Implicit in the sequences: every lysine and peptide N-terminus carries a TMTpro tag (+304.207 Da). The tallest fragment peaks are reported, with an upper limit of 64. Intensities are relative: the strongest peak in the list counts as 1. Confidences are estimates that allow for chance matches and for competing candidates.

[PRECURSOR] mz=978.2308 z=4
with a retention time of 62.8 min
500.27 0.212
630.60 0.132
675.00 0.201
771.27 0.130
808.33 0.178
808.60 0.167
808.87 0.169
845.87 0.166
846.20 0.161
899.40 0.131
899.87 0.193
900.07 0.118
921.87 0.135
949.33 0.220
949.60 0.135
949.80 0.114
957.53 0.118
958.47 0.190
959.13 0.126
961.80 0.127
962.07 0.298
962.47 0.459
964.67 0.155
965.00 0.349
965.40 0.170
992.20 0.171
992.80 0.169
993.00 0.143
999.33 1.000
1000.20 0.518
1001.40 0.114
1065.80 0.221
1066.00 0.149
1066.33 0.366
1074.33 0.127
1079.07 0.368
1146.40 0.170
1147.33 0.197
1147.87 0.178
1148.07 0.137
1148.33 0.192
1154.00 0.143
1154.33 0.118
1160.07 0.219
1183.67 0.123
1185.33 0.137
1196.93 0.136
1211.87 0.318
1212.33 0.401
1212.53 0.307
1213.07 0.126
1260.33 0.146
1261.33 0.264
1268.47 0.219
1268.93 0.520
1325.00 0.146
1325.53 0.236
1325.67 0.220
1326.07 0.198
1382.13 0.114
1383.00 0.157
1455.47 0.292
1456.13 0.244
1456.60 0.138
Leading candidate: ADNNFNKEQQN(deam)AFYEILNM(ox)PNLNEEQR picked at isotope +1
Reliability: 25%
Next best: ADNNFNKEQQ(deam)N(deam)AFYEILNM(ox)PNLNEEQR, probability 5%; ADNNFNKEQ(deam)QN(deam)AFYEILNM(ox)PNLNEEQR, probability 5%; ADNNFNKEQ(deam)QNAFYEILNM(ox)PNLNEEQR picked at isotope +1, probability 5%
Identified fragments for the leading candidate:
500.27 y8++
1146.40 y9
808.33 y13++
992.80 b12++
1066.33 b13++
1147.87 b14++
1212.33 b15++
1268.93 b16++
1325.53 b17++
1382.13 b18++
962.47 b6-H2O
771.27 y6-NH3 or b8++
999.33 y8 or y16++

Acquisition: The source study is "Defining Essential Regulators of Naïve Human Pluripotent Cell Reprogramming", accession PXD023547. The sample was taken from Homo sapiens. The sample: material: pluripotent stem cell chromatin; extract: anti-PCGF3+5 chromatin immunoprecipitation (RIME). The sample was digested using trypsin. Mass spectrometer: Orbitrap Fusion Lumos. Fragmentation method: CID. Low-resolution MS/MS; allow 0.5 m/z on fragment masses.